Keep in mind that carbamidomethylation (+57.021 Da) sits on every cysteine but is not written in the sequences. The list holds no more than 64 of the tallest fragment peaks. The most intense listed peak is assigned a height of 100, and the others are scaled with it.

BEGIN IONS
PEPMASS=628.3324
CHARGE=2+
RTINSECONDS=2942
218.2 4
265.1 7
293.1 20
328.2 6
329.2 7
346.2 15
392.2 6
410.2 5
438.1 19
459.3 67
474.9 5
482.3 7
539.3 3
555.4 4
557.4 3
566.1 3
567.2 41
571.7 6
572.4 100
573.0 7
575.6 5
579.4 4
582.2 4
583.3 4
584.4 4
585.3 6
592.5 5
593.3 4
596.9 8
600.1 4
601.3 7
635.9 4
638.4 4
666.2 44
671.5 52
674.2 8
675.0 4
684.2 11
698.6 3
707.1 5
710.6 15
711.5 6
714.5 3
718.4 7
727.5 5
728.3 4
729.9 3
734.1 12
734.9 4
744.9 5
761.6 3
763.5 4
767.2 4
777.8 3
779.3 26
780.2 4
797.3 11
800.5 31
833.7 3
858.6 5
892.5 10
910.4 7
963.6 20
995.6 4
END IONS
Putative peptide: EYYEVIIQAK
Probability: 0.99
Mods: none | Chemical formula: C59H90N12O18 | Calculated monoisotopic mass: 1254.6496 Da | Precursor error: +0.5 ppm | Matched intensity: 70% | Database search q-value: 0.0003 | From protein: Cadherin-20 (Cdh20, Q5DWV1) | Protein's organism: Rattus norvegicus | Measured neutral mass: 1254.650 Da | Residues the ladder does not order: E1-Y2, A9-K10
Peak labels: 218.2: y2, 265.1: a2, 293.1: b2, 328.2: y3-H2O, 329.2: y3-NH3, 346.2: y3, 438.1: b3-H2O, 459.3: y4, 567.2: b4-H2O, 572.4: y5, 585.3: b4, 666.2: b5-H2O, 671.5: y6, 684.2: b5, 779.3: b6-H2O, 780.2: b6-H2O M+1, 797.3: b6, 800.5: y7, 892.5: b7-H2O, 910.4: b7, 963.6: y8

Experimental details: Biological source: Rattus norvegicus. Sample details: material: brain membranes; extract: affinity purified protein complexes, in-gel tryptic digest. The proteins underwent trypsin digestion. The mass spectrometer was LTQ Orbitrap Elite. Fragment masses are of low resolution, good to about 0.5 m/z.